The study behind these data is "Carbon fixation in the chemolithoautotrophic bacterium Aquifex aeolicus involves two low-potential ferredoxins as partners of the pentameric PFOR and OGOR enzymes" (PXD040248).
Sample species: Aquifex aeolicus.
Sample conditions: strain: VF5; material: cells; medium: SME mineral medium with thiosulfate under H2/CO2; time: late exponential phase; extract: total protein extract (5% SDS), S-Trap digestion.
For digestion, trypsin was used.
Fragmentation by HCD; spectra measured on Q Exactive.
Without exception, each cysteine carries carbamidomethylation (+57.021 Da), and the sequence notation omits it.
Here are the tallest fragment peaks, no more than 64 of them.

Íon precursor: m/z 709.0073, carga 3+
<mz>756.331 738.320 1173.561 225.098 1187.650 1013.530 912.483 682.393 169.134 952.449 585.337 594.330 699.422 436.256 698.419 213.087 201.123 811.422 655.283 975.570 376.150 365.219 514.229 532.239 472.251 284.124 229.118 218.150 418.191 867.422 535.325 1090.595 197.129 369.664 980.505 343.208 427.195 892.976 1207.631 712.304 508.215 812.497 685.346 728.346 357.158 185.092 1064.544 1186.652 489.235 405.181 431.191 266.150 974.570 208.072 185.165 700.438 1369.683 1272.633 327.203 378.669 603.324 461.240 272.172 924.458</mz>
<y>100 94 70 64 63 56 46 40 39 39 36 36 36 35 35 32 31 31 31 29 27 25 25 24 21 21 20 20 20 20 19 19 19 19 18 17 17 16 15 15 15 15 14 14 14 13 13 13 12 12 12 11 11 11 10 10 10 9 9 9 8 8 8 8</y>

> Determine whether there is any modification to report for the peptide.
No, nothing to report.

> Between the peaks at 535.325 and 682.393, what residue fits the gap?
The two peaks differ by 147.068; this matches phenylalanine (F), residue mass 147.068.

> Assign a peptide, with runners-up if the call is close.
SHPADFTPVCTTEFVAFAK (99%)

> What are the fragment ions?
{"218.150": "y2", "365.219": "y3", "436.256": "y4", "535.325": "y5", "682.393": "y6", "912.483": "y8", "1013.530": "y9", "1173.561": "y10", "1272.633": "y11", "1369.683": "y12", "685.346": "y12^2+", "225.098": "b2", "508.215": "b5", "655.283": "b6", "756.331": "b7", "378.669": "b7^2+", "427.195": "b8^2+", "952.449": "b9", "201.123": "y2-NH3", "738.320": "b7-H2O", "369.664": "b7-H2O^2+", "418.191": "b8-H2O^2+", "924.458": "a9", "169.134": "internal-PV-CO", "197.129": "internal-PV", "284.124": "internal-PAD", "357.158": "internal-PVC", "431.191": "internal-PADF", "532.239": "internal-PADFT"}

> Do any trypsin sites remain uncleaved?
No site was missed.